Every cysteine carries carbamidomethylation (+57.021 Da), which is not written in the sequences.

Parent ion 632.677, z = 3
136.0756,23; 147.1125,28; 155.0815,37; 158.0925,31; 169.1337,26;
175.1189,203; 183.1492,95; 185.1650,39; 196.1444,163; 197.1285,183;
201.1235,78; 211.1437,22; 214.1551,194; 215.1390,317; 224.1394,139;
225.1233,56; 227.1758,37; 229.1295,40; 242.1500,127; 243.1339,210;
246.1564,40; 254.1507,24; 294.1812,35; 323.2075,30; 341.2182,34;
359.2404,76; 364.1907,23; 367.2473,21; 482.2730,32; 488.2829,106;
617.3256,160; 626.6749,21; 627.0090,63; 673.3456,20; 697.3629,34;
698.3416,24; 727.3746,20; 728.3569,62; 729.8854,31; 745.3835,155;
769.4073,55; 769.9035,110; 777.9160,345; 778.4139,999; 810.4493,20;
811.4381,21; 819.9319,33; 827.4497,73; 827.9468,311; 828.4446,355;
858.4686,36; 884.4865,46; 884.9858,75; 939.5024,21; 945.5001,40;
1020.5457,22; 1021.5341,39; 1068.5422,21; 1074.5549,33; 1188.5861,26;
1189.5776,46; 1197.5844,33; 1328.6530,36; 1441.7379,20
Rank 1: QLVPIRDQ(deam)SLQEELAR
ID confidence: 0.99
PTMs: deamidation on Q8 | Formula: C81H138N24O28 | Calculated monoisotopic mass: 1895.0112 Da | Explained intensity: 81% | Protein match: Alpha-actinin-2 (ACTN2, P35609) | Taxon: Homo sapiens | Order taken from the database: none
Annotation:
175.1189  y1
246.1564  y2
359.2404  y3
488.2829  y4
617.3256  y5
745.3835  y6
858.4686  y7
945.5001  y8
1074.5549  y9
1189.5776  y10
673.3456  y11(2+)
729.8854  y12(2+)
778.4139  y13(2+)
827.9468  y14(2+)
884.4865  y15(2+)
242.1500  b2
341.2182  b3
158.0925  y1-NH3
229.1295  y2-NH3
727.3746  y6-H2O
728.3569  y6-NH3
364.1907  y6-H2O(2+)
1328.6530  y11-NH3
1441.7379  y12-NH3
769.9035  y13-NH3(2+)
224.1394  b2-H2O
225.1233  b2-NH3
323.2075  b3-H2O
1020.5457  b9-H2O
1021.5341  b9-NH3
214.1551  a2
626.6749  precursor-H2O(3+)
627.0090  precursor-NH3(3+)
169.1337  int(VP-CO)
183.1492  int(PI-CO)
197.1285  int(VP)
201.1235  int(SL)
211.1437  int(PI)
215.1390  int(EL-CO)
243.1339  int(EL)
367.2473  int(PIR)
482.2730  int(PIRD)
828.4446  y14(2+) iso1
884.9858  y15(2+) iso1

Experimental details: The sample under study is from Homo sapiens. Conditions of this sample: clinical group: histologically normal; time: fetal; material: heart; extract: SDS-PAGE gel protein fractionation; method: gel fractionation, LTQ Orbitrap Velos; fraction: 10. Enzymatic digestion was performed using trypsin. Precursor fragmentation: HCD.